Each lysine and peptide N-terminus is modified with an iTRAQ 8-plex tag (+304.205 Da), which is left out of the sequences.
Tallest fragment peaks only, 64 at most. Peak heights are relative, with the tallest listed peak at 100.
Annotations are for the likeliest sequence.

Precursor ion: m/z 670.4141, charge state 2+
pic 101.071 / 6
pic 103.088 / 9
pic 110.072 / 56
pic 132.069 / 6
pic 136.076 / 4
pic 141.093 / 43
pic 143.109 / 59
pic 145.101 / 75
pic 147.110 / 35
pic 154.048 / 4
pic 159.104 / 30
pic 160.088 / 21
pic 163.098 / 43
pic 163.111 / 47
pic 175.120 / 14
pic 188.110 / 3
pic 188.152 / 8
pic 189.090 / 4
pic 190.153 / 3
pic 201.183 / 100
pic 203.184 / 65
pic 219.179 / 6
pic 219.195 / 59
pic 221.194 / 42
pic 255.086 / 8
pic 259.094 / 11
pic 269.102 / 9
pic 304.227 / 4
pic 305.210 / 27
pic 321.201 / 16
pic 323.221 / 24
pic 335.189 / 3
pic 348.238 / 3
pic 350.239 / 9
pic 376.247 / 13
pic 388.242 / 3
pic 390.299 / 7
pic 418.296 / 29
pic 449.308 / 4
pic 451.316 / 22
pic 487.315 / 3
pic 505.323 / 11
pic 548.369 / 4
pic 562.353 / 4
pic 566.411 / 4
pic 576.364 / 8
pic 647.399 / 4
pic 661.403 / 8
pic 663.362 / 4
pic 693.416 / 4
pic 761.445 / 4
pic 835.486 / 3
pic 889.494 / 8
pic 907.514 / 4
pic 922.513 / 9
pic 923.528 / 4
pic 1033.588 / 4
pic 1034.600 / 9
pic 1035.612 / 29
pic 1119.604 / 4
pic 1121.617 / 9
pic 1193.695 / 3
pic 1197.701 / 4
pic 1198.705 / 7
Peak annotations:
101.071,immonium Q
305.210,tag ion
390.299,a1
418.296,b1
451.316,y1
487.315,b2-18
505.323,b2
548.369,a3
562.353,y2-17
576.364,b3
647.399,b4
661.403,precursor-18(2+)
693.416,y3
761.445,b5
835.486,y5
889.494,b6
922.513,y6
Best match: LSAANQK [90%]
Formula: C44[13C]14H102N16[15N]2O17
Precursor mass error: +4.2 ppm
Precursor neutral mass: 1338.814 Da
Order not fixed by the main ion series: none

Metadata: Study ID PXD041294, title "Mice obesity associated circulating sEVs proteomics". Sample details: organism: Mus musculus; strain: C57BL/6; material: circulating small extracellular vesicles from blood; extract: ultracentrifugation-purified small extracellular vesicles, tryptic peptides; diet: control diet and high fat diet samples mixed (iTRAQ). Proteolysis was carried out with trypsin. Instrument: Q Exactive.